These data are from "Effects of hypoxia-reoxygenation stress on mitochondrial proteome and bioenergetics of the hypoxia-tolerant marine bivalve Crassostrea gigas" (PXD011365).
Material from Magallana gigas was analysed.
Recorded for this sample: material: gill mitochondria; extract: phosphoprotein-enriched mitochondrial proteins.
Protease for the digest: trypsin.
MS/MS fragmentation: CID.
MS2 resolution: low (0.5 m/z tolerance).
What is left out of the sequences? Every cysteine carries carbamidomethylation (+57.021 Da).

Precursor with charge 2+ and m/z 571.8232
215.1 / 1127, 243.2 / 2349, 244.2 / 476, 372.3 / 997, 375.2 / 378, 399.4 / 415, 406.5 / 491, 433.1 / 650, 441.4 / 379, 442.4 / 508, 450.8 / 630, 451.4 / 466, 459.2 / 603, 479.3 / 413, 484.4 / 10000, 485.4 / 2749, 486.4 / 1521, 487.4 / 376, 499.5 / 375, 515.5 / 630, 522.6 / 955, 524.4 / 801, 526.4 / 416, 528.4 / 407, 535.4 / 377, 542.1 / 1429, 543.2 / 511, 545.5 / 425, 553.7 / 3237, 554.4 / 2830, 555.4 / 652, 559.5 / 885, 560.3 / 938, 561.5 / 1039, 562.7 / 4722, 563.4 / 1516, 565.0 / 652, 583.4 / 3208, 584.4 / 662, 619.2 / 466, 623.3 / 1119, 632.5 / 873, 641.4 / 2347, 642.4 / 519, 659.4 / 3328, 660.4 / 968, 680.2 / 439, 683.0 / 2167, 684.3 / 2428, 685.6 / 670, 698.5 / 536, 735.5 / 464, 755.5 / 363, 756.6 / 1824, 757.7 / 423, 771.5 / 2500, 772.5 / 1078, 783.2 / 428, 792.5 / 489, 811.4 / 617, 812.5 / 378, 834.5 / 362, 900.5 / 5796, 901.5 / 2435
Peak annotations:
484.4  y4
583.4  y5
684.3  y6
771.5  y7
900.5  y8
450.8  y8^2
243.2  b2
372.3  b3
459.2  b4
560.3  b5
659.4  b6
641.4  b6-H2O
215.1  a2
562.7  parent-H2O^2
485.4  y4 iso1
584.4  y5 iso1
642.4  b6-H2O iso1
660.4  b6 iso1
772.5  y7 iso1
901.5  y8 iso1
Sequences that fit: {"LEESTVPIVR": "near certain"}
PTMs: none; Calculated monoisotopic mass: 1141.6343 Da; Share of listed intensity explained: 59%; Bond coverage: 5 of 9; Precursor neutral mass: 1141.632 Da; Residues whose order the peaks leave open: L1-E2, P7-R10